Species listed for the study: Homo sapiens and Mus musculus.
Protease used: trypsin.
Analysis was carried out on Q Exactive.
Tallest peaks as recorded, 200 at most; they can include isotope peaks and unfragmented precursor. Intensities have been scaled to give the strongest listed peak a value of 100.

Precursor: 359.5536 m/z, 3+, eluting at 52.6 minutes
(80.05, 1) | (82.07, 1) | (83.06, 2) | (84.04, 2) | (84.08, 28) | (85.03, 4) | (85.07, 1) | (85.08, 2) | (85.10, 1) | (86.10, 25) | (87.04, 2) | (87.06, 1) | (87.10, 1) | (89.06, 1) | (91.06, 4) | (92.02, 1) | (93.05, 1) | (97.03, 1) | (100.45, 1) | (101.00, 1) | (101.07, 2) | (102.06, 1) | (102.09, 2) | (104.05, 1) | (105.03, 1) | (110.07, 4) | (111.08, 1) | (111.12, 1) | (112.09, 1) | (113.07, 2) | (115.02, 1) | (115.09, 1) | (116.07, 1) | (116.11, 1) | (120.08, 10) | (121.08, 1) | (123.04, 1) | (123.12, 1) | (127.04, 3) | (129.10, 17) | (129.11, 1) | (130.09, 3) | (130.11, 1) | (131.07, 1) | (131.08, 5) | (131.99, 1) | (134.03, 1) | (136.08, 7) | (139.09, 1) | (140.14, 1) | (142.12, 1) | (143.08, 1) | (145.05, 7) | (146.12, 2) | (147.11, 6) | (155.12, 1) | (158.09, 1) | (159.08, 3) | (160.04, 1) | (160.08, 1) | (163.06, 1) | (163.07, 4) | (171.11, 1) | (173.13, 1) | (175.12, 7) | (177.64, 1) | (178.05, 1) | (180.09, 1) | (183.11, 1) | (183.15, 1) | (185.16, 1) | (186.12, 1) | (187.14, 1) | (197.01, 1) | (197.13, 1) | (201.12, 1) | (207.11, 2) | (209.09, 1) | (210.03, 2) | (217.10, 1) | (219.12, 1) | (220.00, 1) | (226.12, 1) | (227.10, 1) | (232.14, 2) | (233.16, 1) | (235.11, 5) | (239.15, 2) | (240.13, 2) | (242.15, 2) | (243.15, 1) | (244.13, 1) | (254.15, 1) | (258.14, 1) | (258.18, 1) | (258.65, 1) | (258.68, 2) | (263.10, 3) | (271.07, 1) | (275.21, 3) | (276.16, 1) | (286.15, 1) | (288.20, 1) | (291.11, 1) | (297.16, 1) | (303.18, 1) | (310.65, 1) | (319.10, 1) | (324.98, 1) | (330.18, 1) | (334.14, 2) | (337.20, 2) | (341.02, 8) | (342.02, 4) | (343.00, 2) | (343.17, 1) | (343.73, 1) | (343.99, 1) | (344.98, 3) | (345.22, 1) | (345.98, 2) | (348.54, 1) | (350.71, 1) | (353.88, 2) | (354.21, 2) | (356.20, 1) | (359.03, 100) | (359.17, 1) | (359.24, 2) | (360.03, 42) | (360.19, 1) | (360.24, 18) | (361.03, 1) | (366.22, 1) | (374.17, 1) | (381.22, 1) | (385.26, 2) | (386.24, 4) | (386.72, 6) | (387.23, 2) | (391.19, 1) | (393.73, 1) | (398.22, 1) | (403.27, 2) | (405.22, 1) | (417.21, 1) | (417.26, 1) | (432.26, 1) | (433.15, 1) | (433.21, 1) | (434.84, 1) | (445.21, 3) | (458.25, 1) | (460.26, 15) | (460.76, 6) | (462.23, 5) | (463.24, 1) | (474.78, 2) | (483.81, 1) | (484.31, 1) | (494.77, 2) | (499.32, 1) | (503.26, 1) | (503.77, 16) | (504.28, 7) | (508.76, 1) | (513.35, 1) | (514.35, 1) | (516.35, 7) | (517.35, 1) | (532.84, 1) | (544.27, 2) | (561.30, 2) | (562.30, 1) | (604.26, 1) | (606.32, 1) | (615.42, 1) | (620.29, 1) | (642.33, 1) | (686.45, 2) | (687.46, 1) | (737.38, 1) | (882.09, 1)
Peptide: KN(+0.98)FAVLQKK
Confidence: 0.99
Mods: deamidation on N2 | Precursor error: -0.0 ppm | Matched intensity: 28% | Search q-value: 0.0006 | Precursor neutral mass: 1075.639 Da | Stretches of unproven order: none
Identified fragments: [(147.11, "y1"), (275.21, "y2"), (403.27, "y3"), (516.35, "y4"), (258.68, "y4++"), (615.42, "y5"), (686.45, "y6"), (343.73, "y6++"), (417.26, "y7++"), (474.78, "y8++"), (244.13, "b2"), (391.19, "b3"), (462.23, "b4"), (561.30, "b5"), (129.10, "y1-H2O"), (130.09, "y1-NH3"), (258.18, "y2-NH3"), (385.26, "y3-H2O"), (386.24, "y3-NH3"), (499.32, "y4-NH3"), (226.12, "b2-H2O"), (227.10, "b2-NH3"), (374.17, "b3-NH3"), (445.21, "b4-NH3"), (544.27, "b5-NH3"), (353.88, "precursor-NH3+++"), (334.14, "N(+0.98)FA internal"), (433.21, "N(+0.98)FAV internal"), (84.04, "imm(Q-NH3)"), (84.08, "imm(K-NH3)"), (86.10, "imm(L/I)"), (101.07, "imm(Q)"), (120.08, "imm(F)"), (85.08, "imm(K-NH3) 13C"), (87.10, "imm(L/I) 13C"), (121.08, "imm(F) 13C"), (130.11, "y1-H2O 13C"), (354.21, "precursor-NH3+++ 13C"), (463.24, "b4 13C"), (517.35, "y4 13C")]